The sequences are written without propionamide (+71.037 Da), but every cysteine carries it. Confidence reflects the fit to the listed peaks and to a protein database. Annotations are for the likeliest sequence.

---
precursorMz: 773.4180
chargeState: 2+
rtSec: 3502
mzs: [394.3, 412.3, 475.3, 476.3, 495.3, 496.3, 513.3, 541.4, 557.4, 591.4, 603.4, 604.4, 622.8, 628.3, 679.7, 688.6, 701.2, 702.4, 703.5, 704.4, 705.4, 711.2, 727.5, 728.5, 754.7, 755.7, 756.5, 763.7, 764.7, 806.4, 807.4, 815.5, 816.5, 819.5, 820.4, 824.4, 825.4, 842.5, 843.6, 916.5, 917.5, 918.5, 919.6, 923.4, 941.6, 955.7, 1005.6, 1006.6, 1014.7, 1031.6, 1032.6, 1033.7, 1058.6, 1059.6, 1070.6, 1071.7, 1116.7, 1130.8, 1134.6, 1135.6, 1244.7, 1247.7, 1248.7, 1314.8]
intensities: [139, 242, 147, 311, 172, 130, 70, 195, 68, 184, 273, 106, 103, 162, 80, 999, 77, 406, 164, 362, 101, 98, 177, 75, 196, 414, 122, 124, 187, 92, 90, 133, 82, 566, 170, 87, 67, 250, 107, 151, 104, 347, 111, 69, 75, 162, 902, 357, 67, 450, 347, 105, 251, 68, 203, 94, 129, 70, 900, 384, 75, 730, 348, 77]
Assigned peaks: 476.3 y4, 591.4 y5 +D, 704.4 y6 +L, 819.5 y7 +D, 918.5 y8 +V, 1005.6 y9 +S, 1134.6 y10 +E, 1247.7 y11 +L, 688.6 y12++ +K, 412.3 b4, 541.4 b5 +E, 628.3 b6 +S, 727.5 b7 +V, 842.5 b8 +D, 955.7 b9 +L, 1070.6 b10 +D, 1314.8 b12 +ML, 394.3 b4-H2O, 513.3 a5, 764.7 precursor-H2O++, 705.4 y6 13C, 728.5 b7 13C, 820.4 y7 13C, 843.6 b8 13C, 919.6 y8 13C, 1006.6 y9 13C, 1071.7 b10 13C, 1135.6 y10 13C, 1248.7 y11 13C
Leading candidate: GIKLESVDLDMLGR
Confidence: 99%
Formula: C66H116N18O22S; Calculated mass: 1544.8232 Da; Share of listed intensity explained: 63%; Bonds covered: 10 of 13; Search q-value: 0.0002; Observed mass: 1544.821 Da; Residues the ladder does not order: G1-I2, M11-L12, G13-R14

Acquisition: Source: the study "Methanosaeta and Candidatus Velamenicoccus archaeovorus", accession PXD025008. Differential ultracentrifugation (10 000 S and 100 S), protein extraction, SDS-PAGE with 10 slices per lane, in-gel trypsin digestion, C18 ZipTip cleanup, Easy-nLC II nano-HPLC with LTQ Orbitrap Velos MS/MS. Experimental condition: run type: fraction series; organism: Methanosaeta and Candidatus Velamenicoccus archaeovorus (enrichment culture); material: cells; medium: methanogenic medium with limonene as carbon source; extract: 10 000 S pellet (10kS cells); fraction: gel slice 04. The proteins underwent trypsin digestion. Fragmentation was carried out by CID, with LTQ Orbitrap Velos as the instrument. Fragments were measured at unit resolution, so match them within 0.5 m/z.